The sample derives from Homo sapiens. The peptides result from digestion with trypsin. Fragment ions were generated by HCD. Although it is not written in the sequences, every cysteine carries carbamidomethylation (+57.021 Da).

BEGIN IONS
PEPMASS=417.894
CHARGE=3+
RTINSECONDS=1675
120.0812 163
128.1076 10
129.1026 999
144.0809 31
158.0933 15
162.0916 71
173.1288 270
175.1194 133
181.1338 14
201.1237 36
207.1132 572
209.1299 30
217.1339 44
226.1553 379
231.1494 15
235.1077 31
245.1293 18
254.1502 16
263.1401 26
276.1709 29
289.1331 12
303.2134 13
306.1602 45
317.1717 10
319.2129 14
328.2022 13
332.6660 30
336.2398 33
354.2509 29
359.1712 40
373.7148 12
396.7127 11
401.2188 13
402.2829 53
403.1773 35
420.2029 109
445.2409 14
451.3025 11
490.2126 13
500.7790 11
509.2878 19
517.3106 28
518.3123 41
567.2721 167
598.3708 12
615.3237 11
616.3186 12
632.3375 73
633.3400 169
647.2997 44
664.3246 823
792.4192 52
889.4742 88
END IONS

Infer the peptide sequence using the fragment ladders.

With m/z 417.894 and charge 3+, the precursor has a neutral mass of 1250.660 Da.

y series, reading in from the C-terminus, initial value water plus a proton (19.018):
y1 175.1194: +156.1016 = R
y2 306.1602: +131.0408 = M
y3 420.2029: +114.0427 = N
y4 567.2721: +147.0692 = F
y5 664.3246: +97.0525 = P
y6 792.4192: +128.0946 = K
y7 889.4742: +97.0550 = P
Remaining mass between the last y ion and MH+: 362.19 = an open gap

These steps get as far as [362.19 Da]PKPFNMR, leaving the gaps open.

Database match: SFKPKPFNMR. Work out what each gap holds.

362.19 Da is SFK, whose residues add up to 362.195.
Whole peptide: calculated 1250.659 Da, measured 1250.660.

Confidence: firm
Peak labels: y1 at 175.1194; y2 at 306.1602; y3 at 420.2029; y4 at 567.2721; y5 at 664.3246; y5(2+) at 332.6660; y6 at 792.4192; y6(2+) at 396.7127; y7 at 889.4742; y7(2+) at 445.2409; y8(2+) at 509.2878; b2 at 235.1077; y1-NH3 at 158.0933; y2-NH3 at 289.1331; y3-NH3 at 403.1773; y5-NH3 at 647.2997; y8-NH3(2+) at 500.7790; a2 at 207.1132; int PF-CO at 217.1339; int KP at 226.1553; int PF at 245.1293; int FK at 276.1709; int KPK at 354.2509; int PFN at 359.1712; int KPKP at 451.3025; int PFNM at 490.2126; immonium F at 120.0812